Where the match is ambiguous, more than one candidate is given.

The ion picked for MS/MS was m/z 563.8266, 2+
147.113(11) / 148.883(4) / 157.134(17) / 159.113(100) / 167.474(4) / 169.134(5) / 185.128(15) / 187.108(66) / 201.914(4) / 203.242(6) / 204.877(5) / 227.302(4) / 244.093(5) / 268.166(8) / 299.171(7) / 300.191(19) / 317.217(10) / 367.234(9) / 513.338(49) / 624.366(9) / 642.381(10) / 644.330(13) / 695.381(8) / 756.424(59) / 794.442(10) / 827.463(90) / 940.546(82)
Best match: SVLANEPVAVK
Estimated confidence: confident
Mods: none | Formula: C50H87N13O16 | Error: -0.6 ppm | Matched intensity: 90% | From protein: Probable alpha,alpha-trehalose-phosphate synthase [UDP-forming] 7 (TPS7, Q9LMI0) | Location: 727-737 | Protein's organism: Arabidopsis thaliana | Observed mass: 1125.639 Da | Specificity: one end was not made by the enzyme
Fragment ions: y(1) (147.113); y(3) (317.217); y(5) (513.338); y(6) (642.381); y(7) (756.424); y(8) (827.463); y(9) (940.546); b(2) (187.108); b(3) (300.191); y(6)-H2O (624.366); a(2) (159.113); int. LA-CO (157.134); int. LA (185.128); int. NE (244.093); int. PVA (268.166); int. LAN (299.171); int. PVAV (367.234)

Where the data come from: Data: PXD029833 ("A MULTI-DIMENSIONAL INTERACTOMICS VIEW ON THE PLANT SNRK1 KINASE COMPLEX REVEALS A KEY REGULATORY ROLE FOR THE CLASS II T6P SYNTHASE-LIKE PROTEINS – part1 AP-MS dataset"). The sample was sourced from Arabidopsis thaliana. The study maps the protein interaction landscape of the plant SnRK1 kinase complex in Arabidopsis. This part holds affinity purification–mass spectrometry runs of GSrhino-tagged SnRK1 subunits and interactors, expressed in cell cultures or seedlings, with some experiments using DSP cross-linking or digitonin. The digest was prepared with trypsin.